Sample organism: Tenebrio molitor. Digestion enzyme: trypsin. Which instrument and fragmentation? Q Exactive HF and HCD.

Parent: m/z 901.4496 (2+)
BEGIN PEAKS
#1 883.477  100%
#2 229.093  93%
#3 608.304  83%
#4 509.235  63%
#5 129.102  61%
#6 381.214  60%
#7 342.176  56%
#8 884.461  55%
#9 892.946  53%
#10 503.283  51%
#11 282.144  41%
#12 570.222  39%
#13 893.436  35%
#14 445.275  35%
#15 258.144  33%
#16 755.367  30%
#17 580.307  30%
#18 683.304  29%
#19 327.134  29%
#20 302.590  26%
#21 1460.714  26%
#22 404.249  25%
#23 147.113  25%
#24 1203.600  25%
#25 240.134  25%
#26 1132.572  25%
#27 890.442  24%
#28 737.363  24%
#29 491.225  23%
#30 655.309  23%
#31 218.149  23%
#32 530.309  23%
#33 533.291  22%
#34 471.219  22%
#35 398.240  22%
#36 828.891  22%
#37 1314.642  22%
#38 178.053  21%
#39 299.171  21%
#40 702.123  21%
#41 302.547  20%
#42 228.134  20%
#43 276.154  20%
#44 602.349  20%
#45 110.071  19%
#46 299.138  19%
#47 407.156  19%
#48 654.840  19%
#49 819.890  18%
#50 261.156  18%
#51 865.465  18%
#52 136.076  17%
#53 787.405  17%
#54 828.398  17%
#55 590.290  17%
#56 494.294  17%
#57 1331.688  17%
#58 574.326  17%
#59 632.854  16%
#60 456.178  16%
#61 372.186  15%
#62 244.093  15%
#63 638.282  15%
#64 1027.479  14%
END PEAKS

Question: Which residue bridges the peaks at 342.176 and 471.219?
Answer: The step is 129.043; glutamate (E) has residue mass 129.043 and matches it.

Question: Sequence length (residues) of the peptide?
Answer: Peptide length = 15 residues.

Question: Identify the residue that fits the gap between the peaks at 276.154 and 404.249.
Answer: Measured gap 128.095 versus residue mass 128.095: a match to lysine (K).

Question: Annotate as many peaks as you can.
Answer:
- y1 +K, 147.113
- y2 +E, 276.154
- y3 +K, 404.249
- y4 +E, 533.291
- y7 +DLE, 890.442
- y9 +NK, 1132.572
- y11 +QA, 1331.688
- y12 +E, 1460.714
- y13 2+ +L, 787.405
- b2 +NN, 229.093
- b3 +L, 342.176
- b4 +E, 471.219
- b9, 1027.479
- b14 2+, 828.398
- y1-H2O, 129.102
- y2-H2O, 258.144
- y11-NH3, 1314.642
- b13-NH3 2+, 755.367
- b14-NH3 2+, 819.890
- precursor-NH3 2+, 892.946

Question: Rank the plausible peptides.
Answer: NNLEQANKDLEEKEK
P(correct): 99%

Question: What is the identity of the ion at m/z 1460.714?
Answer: The signal at m/z 1460.714 is annotated y12: the last 12 residues (EQANKDLEEKEK), charge 1+.